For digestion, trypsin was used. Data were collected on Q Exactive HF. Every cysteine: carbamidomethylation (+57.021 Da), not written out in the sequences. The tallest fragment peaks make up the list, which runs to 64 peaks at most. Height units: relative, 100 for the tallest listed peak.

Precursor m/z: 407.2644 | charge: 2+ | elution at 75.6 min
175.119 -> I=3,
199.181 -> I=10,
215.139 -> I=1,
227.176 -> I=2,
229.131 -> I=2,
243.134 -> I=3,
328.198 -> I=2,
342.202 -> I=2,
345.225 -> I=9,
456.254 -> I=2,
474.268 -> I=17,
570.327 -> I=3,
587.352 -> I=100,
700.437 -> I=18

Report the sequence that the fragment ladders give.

With a charge of 2+, the precursor at m/z 407.2644 amounts to 812.514 Da as a neutral molecule.

y ladder, read from the C-terminal end, beginning with water plus a proton (19.018):
y1 175.119: +156.101 = R
y3 345.225: +170.106 = a mass that would fit A + V, or G + L/I
y4 474.268: +129.043 = E
y5 587.352: +113.084 = L/I
y6 700.437: +113.085 = L/I
Gap from the last y ion to MH+: 113.08 = L/I

Together the steps give LLLE{170.106}R, with each open stretch written as its mass. I and L are not distinguished.

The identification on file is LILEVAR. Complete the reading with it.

170.106 Da is VA, whose residues add up to 170.106.
Total: 812.512 Da calculated, 812.514 Da from the precursor.

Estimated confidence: good
Other candidates: LIIEGIR (speculative)
Peak identities (first sequence): 175.119 = y1 | 199.181 = a2 | 215.139 = LE-CO internal | 227.176 = b2 | 229.131 = y2-NH3 | 243.134 = LE internal | 328.198 = y3-NH3 | 342.202 = LEV internal | 345.225 = y3 | 456.254 = y4-H2O | 474.268 = y4 | 570.327 = y5-NH3 | 587.352 = y5 | 700.437 = y6